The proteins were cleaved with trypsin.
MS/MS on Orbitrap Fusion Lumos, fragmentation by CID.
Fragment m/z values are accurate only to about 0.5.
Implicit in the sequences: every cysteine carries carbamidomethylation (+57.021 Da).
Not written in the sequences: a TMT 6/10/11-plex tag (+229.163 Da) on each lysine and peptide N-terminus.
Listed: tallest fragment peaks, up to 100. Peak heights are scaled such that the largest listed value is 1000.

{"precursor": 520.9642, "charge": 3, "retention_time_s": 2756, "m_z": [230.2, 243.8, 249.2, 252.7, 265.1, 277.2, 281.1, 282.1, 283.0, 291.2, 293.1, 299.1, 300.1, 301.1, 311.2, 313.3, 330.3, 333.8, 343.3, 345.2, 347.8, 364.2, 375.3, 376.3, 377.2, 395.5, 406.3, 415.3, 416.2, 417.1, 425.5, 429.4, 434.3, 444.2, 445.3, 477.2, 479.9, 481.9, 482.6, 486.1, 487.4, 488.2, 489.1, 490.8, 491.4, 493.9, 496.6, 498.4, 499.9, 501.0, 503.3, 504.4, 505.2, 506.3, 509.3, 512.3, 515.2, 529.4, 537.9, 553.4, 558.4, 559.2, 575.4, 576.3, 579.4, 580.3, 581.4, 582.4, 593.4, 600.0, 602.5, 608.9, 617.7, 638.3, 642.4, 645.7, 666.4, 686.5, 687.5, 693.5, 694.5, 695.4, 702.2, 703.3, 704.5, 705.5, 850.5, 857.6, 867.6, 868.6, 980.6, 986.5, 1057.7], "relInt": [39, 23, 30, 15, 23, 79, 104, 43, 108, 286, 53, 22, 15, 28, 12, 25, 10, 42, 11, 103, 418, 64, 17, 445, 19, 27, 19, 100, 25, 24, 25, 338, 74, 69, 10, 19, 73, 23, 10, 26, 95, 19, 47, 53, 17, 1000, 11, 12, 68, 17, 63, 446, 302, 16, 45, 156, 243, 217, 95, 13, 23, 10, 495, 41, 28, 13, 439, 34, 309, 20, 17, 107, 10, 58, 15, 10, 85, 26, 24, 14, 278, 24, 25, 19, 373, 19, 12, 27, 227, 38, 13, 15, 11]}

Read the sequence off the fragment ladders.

Neutral precursor mass: 1559.871 Da, from m/z 520.9642 at charge 3+.

y series, C-terminal end first, starting from the mass of water plus a proton (19.018):
y1 376.3: +357.3 = K(+229.16)
y2 504.4: +128.1 = Q
y3 575.4: +71.0 = A
y4 704.5: +129.1 = E
y5 867.6: +163.1 = Y
y6 980.6: +113.0 = L/I
What is left from the last y ion to MH+: 580.3 = unidentified residues

b series read N-terminus first; origin at a proton (1.007):
b1 345.2: +344.2 = D with the terminal +229.16
b2 444.2: +99.0 = V
b3 581.4: +137.2 = H
b4 694.5: +113.1 = L/I
b5 857.6: +163.1 = Y

The peptide matched here is DVHIYEAQK; its mass is calculated as 1559.871 Da. The steps do not tell L from I, so the letters chosen there are not shown by the ladders.

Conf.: 0.99
Marked peaks:
m/z 493.9: b6 2+
m/z 575.4: y3
m/z 504.4: y2
m/z 376.3: y1
m/z 581.4: b3
m/z 347.8: b4 2+
m/z 704.5: y4
m/z 429.4: b5 2+
m/z 593.4: b8 2+
m/z 291.2: b3 2+
m/z 694.5: b4
m/z 515.2: precursor-H2O 3+
m/z 867.6: y5
m/z 529.4: b7 2+
m/z 608.9: y8 2+
m/z 345.2: b1
m/z 487.4: y2-NH3
m/z 434.3: y5 2+
m/z 444.2: b2
m/z 490.8: y6 2+
m/z 576.3: y3 isotope
m/z 868.6: y5 isotope
m/z 582.4: b3 isotope
m/z 857.6: b5
m/z 686.5: y4-H2O
m/z 695.4: b4 isotope
m/z 558.4: y3-NH3
m/z 705.5: y4 isotope
m/z 377.2: y1 isotope
m/z 980.6: y6
m/z 445.3: b2 isotope
m/z 559.2: y3-NH3 isotope